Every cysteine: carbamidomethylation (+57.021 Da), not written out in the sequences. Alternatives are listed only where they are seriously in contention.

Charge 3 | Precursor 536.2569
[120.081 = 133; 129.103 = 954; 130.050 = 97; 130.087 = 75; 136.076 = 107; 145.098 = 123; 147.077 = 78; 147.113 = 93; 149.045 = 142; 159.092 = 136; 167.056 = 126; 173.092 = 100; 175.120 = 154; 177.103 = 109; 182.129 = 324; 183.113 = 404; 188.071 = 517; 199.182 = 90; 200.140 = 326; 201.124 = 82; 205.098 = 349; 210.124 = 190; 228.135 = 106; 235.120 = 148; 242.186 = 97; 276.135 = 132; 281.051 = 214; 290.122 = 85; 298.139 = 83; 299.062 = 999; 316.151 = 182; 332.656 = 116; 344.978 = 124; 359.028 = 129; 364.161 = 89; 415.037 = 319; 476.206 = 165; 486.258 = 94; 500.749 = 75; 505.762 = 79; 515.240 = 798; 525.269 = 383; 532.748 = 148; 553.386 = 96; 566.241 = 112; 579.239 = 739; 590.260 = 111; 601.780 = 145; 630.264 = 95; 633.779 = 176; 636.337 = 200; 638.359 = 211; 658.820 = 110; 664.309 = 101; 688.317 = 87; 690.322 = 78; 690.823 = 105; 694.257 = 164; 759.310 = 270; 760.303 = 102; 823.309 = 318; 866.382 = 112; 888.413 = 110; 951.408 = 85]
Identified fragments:
175.120	y1 +R
579.239	y4 +PM[Oxidation]C
290.122	y4(2+)
694.257	y5 +D
823.309	y6 +E
951.408	y7 +K
476.206	y7(2+)
532.748	y8(2+) +L
590.260	y9(2+) +D
633.779	y10(2+) +S
690.322	y11(2+) +L
228.135	b2 +QV
515.240	y4-CH4SO
630.264	y5-CH4SO
759.310	y6-CH4SO
500.749	y8-CH4SO(2+)
601.780	y10-CH4SO(2+)
210.124	b2-H2O
525.269	b5-H2O
638.359	b6-H2O
505.762	b9-H2O(2+)
200.140	a2
298.139	int(LSD-H2O)
316.151	int(LSD)
486.258	int(DLKE)
690.823	y11(2+) iso1
Leading candidate: QVLSDLKEDPM[Oxidation]CR, very high, 99%
Mods: oxidation on M11; Precursor error: -0.1 ppm; Matched intensity: 42%; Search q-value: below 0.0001; Protein's organism: Gibberella zeae; Precursor neutral mass: 1605.749 Da; Order not shown by the fragments: Q1-V2, P10-C12

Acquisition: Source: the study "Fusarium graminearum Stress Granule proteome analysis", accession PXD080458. Material from Fusarium graminearum was analysed. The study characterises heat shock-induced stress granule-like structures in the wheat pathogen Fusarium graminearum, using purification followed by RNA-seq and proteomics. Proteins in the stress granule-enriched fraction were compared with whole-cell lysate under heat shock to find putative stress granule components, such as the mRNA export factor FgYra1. Sample conditions: extract: stress granule-enriched fraction. The sample was digested using trypsin. Source instrument: Q Exactive.